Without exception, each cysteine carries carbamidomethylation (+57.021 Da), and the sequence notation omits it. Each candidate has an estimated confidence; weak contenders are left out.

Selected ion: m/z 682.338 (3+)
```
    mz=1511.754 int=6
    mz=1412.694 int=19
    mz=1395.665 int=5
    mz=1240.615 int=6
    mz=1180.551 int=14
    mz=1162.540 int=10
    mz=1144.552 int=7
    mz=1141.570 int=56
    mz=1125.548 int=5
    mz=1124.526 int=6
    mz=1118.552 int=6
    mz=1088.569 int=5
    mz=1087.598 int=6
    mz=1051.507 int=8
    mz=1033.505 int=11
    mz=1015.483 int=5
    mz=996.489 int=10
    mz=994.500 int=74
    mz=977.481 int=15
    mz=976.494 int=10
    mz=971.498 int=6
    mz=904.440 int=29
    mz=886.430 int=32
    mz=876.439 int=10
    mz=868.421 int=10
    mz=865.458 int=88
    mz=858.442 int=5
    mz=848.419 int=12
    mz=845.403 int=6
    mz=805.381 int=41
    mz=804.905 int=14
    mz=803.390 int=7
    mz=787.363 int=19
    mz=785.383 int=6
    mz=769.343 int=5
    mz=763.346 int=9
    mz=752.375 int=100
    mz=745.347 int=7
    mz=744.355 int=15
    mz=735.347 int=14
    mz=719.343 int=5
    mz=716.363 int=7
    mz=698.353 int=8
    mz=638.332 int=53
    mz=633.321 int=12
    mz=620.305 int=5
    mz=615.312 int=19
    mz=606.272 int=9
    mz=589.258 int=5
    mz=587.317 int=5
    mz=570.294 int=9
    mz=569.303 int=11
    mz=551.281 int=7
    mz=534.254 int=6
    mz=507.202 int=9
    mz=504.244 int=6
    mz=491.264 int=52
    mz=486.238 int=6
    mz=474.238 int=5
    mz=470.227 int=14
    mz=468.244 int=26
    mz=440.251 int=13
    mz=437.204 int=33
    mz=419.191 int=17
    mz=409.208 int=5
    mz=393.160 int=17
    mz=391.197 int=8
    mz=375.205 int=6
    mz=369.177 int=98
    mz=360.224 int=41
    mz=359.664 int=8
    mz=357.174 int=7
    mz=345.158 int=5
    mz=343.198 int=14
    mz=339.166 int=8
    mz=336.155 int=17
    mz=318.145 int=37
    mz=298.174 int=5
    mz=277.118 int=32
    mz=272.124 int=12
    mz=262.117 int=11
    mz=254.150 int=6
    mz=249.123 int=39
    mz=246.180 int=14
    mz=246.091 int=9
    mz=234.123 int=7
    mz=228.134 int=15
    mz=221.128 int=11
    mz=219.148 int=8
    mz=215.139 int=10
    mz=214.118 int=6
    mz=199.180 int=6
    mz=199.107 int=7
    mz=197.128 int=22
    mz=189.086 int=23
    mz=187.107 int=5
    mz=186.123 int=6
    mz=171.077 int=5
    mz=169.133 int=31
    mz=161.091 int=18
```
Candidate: TSFTPVGDVFELNFMNVK - 99%
Modified residues: none
Molecular formula: C94H141N21O28S
Share of listed intensity explained: 80%
Bond coverage: 13 of 17
Protein match: Dolichyl-diphosphooligosaccharide--protein glycosyltransferase subunit 2 (RPN2, P04844)
Residues: 323-340
Observed mass: 2043.992 Da
Residues whose order the peaks leave open: T1-S2, G7-V9, V17-K18
Peak annotations: 752.375 y6, 369.177 int(PVGD), 865.458 y7, 994.500 y8, 1141.570 y9, 638.332 y5, 491.264 y4, 360.224 y3, 249.123 int(FT), 318.145 b3-H2O, 437.204 b4, 277.118 int(FE), 886.430 b9-H2O, 169.133 int(PV-CO), 904.440 b9, 468.244 int(PVGDV), 189.086 b2, 197.128 int(PV), 787.363 b8-H2O, 1412.694 y12, 615.312 b6-H2O, 161.091 a2, 393.160 int(NFM), 336.155 b3, 419.191 b4-H2O, 977.481 y8-NH3, 228.134 int(LN), 1180.551 b11, 804.905 y14++, 735.347 y6-NH3, 246.180 y2, 343.198 y3-NH3, 272.124 int(VGD), 633.321 b6, 262.117 int(NF), 1033.505 b10-H2O, 221.128 int(FT-CO), 876.439 a9, 1162.540 b11-H2O, 976.494 y8-H2O, 246.091 int(MN), 507.202 int(NFMN), 339.166 int(ELN-H2O), 1051.507 b10, 234.123 int(NF-CO), 357.174 int(ELN), 199.107 int(TP), 504.244 int(FELN), 186.123 int(NV-CO), 214.118 int(NV), 1511.754 y13, 534.254 b5, 375.205 int(LNF), 254.150 int(PVG), 1395.665 y12-NH3, 298.174 int(TPV), 474.238 y4-NH3, 171.077 b2-H2O, 345.158 int(MNV), 409.208 a4

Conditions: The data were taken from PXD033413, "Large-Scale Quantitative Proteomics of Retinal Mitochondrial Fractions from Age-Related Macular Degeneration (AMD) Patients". Organism(s): Homo sapiens. Experimental condition: material: retinal pigment epithelium, organelle-enriched fraction; clinical group: early AMD (Minnesota Grading System stage 2). Proteins were subjected to digestion with trypsin. Instrument: Orbitrap Fusion Lumos.